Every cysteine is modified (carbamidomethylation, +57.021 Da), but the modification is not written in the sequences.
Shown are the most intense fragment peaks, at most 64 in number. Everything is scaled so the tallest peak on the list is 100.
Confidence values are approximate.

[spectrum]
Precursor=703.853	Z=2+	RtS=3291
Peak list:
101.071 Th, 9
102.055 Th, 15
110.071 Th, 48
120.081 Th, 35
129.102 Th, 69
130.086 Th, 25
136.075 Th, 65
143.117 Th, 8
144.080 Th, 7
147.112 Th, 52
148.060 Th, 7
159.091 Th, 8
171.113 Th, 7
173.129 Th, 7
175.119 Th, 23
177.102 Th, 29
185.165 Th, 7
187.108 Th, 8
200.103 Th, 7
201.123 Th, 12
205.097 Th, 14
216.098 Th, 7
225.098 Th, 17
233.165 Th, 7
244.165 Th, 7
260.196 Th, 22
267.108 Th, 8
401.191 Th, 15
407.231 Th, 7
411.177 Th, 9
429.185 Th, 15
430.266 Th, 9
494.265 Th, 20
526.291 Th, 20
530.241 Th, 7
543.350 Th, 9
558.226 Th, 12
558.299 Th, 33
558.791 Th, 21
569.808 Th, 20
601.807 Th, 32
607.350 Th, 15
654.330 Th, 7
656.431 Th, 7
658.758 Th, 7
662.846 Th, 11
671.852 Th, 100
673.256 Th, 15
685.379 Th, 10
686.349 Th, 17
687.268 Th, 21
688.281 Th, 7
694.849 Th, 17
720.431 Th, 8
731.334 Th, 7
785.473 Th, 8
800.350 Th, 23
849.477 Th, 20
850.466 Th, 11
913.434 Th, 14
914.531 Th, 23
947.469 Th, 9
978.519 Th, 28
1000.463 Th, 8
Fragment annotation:
147.112 → y1 +K
260.196 → y2 +L
407.231 → y3 +M[+15.9949]
494.265 → y4 +S
607.350 → y5 +L
720.431 → y6 +I
849.477 → y7 +E
978.519 → y8 +E
558.299 → y9^2+ +H
601.807 → y10^2+ +S
205.097 → b2 +GF
429.185 → b4 +SH
558.226 → b5 +E
687.268 → b6 +E
800.350 → b7 +I
913.434 → b8 +L
1000.463 → b9 +S
129.102 → y1-H2O
130.086 → y1-NH3
430.266 → y4-CH4SO
543.350 → y5-CH4SO
656.431 → y6-CH4SO
785.473 → y7-CH4SO
526.291 → y9-CH4SO^2+
569.808 → y10-CH4SO^2+
411.177 → b4-H2O
177.102 → a2
401.191 → a4
671.852 → precursor-CH4SO^2+
694.849 → precursor-H2O^2+
173.129 → internal LS-CO
201.123 → internal LS
225.098 → internal SH
267.108 → internal HE
102.055 → imm E
110.071 → imm H
120.081 → imm F
Peptide call: GFSHEEILSM[+15.9949]LK
Posterior probability: 0.99
Other contenders: nothing close
Explained intensity: 71%
Bonds covered: 10 of 11
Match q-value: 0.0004
Protein: Myosin-10 (MYH10, P35580)
Position in protein: 337-348
Taxon: Homo sapiens
Order not shown by the fragments: G1-F2

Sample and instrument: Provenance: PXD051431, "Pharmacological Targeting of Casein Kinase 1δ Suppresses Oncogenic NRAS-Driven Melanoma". The sample under study is from Homo sapiens. Recorded for this sample: material: cells; treatment: bait: FLAG-S-USP46; extract: tandem affinity purification (anti-FLAG then S-protein). Proteins were proteolysed with trypsin. Instrument: Q Exactive; fragmentation: HCD.